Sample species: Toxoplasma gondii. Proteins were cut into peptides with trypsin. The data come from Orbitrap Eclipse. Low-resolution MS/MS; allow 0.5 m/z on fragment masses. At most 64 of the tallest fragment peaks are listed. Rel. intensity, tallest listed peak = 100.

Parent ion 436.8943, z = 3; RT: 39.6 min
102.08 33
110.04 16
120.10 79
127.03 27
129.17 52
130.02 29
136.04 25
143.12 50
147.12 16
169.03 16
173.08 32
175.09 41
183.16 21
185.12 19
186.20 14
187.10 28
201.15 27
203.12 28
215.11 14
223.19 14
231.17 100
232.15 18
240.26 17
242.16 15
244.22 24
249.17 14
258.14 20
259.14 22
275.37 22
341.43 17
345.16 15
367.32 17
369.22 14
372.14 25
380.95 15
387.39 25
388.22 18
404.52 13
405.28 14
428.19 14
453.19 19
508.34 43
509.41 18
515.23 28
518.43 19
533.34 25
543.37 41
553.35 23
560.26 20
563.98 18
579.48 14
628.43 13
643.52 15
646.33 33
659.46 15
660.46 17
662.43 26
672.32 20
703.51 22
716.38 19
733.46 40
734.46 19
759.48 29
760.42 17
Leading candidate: EFEGLSLEEKK
Estimated probability: 99%
Intensity explained: 25%
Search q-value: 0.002
Neutral mass: 1307.661 Da
Peak annotations: {"102.08": "a1", "120.10": "immonium F", "129.17": "y1-18", "147.12": "y1", "249.17": "a2", "259.14": "b2-18", "275.37": "y2", "367.32": "y6^2", "453.19": "b8^2", "533.34": "y4", "646.33": "y5", "733.46": "y6", "734.46": "y6 iso1"}